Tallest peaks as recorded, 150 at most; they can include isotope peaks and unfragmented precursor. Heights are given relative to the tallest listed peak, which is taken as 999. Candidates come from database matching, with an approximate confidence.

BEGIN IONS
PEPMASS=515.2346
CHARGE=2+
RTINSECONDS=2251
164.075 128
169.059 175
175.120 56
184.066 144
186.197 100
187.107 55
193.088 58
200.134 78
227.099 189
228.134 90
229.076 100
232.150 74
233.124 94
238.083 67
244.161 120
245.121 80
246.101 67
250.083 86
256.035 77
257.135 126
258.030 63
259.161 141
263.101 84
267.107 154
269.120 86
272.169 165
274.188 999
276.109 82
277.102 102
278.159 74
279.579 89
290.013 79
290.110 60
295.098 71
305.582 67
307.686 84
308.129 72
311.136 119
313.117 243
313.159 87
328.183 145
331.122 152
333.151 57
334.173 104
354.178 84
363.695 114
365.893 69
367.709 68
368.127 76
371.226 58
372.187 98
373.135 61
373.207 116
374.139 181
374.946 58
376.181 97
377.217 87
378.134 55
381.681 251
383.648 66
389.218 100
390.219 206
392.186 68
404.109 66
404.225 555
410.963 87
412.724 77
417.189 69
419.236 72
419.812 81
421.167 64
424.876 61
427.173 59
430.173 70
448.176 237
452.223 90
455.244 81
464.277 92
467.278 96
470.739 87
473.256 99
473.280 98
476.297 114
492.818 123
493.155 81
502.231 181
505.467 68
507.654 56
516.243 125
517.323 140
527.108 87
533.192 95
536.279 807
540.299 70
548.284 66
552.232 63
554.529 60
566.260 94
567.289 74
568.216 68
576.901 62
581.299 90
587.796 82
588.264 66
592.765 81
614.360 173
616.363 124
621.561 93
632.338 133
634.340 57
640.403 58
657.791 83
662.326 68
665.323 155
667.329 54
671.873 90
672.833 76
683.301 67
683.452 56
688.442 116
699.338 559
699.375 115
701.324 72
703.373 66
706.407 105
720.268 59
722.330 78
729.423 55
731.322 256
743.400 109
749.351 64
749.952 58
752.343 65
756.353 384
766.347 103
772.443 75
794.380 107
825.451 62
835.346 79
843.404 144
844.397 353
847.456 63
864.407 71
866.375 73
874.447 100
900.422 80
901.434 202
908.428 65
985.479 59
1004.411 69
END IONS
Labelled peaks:
  175.120 y1
  274.188 y2
  389.218 y3
  536.279 y4
  699.338 y5
  756.353 y6
  843.404 y7
  900.422 y8
  331.122 b4
  372.187 y3-NH3
  169.059 b2-H2O
  313.117 b4-H2O
Shortlist:
#1 EGSGYFDVR (99%)
Monoisotopic mass: 1028.4563 Da; Precursor mass error: -1.6 ppm; Backbone bonds with an ion: 8 of 8; Species: Rattus norvegicus; Residues whose order the peaks leave open: none

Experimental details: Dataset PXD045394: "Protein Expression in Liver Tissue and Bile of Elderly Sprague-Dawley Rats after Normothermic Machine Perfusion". Source organism: Rattus norvegicus. Sample details: strain: Sprague-Dawley; material: liver tissue. Digestion of the proteins employed trypsin. The mass spectrometer used for acquisition was impact II.